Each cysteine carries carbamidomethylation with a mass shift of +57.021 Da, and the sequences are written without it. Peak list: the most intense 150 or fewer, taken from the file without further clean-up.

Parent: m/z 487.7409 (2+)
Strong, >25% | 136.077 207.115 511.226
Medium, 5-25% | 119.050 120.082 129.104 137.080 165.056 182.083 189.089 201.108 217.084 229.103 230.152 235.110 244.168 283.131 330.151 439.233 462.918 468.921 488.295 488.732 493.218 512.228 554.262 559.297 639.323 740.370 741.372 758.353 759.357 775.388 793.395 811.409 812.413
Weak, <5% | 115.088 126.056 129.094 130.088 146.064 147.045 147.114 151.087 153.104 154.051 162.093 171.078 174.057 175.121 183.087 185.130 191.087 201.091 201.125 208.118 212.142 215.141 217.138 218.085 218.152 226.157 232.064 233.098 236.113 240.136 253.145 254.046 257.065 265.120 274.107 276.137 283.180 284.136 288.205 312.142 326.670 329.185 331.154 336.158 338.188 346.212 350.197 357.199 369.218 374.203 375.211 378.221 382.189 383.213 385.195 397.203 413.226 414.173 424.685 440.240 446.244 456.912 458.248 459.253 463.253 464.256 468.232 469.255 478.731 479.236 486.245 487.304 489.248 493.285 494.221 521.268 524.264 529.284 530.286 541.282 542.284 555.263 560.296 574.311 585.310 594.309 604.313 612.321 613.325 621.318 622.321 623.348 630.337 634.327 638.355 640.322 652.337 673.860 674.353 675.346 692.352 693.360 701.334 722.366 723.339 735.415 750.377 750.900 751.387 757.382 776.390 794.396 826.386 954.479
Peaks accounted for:
- y1 +Y, 182.083
- y2 +T, 283.131
- y3 +M, 414.173
- y4 +P, 511.226
- y5 +K, 639.323
- y6 +T, 740.370
- y7 +A, 811.409
- b2 +YA, 235.110
- b3 +T, 336.158
- b6 +KPM, 692.352
- b7 +T, 793.395
- b7^2+, 397.203
- y2-H2O, 265.120
- y4-H2O, 493.218
- y5-H2O, 621.318
- y6-H2O, 722.366
- y6-NH3, 723.339
- b4-H2O, 446.244
- b7-H2O, 775.388
- a2, 207.115
- p-H2O^2+, 478.731
- int. PM-CO, 201.108
- int. TK-H2O, 212.142
- int. KP, 226.157
- int. PM, 229.103
- int. TK, 230.152
- int. MT, 233.098
- int. PMT-H2O, 312.142
- int. PMT, 330.151
- int. KPM, 357.199
- int. TKPM, 458.248
- immonium Y, 136.077
- immonium Y iso1, 137.080
- y1 iso1, 183.087
- a2 iso1, 208.118
- b2 iso1, 236.113
- y2 iso1, 284.136
- int. PMT iso1, 331.154
- int. TKPM iso1, 459.253
- p-H2O^2+ iso1, 479.236
- y4-H2O iso1, 494.221
- y4 iso1, 512.228
- y5 iso1, 640.322
- b6 iso1, 693.360
- y6 iso1, 741.372
- b7-H2O iso1, 776.390
- b7 iso1, 794.396
- y7 iso1, 812.413
Likeliest peptide: YATKPMTY
How sure: 0.99
Modified residues: none; Intensity explained: 59%; Neutral mass: 973.467 Da; Stretches of unproven order: none

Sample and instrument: Species: Homo sapiens. Frag. method: HCD.